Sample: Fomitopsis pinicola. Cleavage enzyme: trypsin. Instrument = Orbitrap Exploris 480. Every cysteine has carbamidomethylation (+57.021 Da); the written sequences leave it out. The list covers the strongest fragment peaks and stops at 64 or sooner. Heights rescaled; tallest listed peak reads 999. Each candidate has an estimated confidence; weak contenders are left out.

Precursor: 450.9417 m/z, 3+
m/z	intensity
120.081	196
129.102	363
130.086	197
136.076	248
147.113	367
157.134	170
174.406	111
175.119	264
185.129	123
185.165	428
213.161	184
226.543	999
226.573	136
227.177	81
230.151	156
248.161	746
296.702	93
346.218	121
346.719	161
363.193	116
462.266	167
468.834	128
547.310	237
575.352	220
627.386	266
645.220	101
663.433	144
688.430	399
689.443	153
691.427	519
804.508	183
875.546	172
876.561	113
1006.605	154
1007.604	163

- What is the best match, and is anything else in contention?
  PGIRPVAIALDTK, probability 0.99

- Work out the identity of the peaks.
  147.113: y1 +K, 248.161: y2 +T, 363.193: y3 +D, 547.310: y5 +AL, 627.386: y12^2, 691.427: b7, 346.218: b7^2, 804.508: b8 +I, 875.546: b9 +A, 129.102: y1-H2O, 130.086: y1-NH3, 230.151: y2-H2O, 663.433: a7

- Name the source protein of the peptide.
  Pyruvate kinase (FOMPIDRAFT_87594, S8EID1, Fomitopsis schrenkii), residues 99 to 111.

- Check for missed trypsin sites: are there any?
  None.

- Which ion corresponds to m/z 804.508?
  Peak at m/z 804.508, assigned b8: the first 8 residues (PGIRPVAI), charge 1+.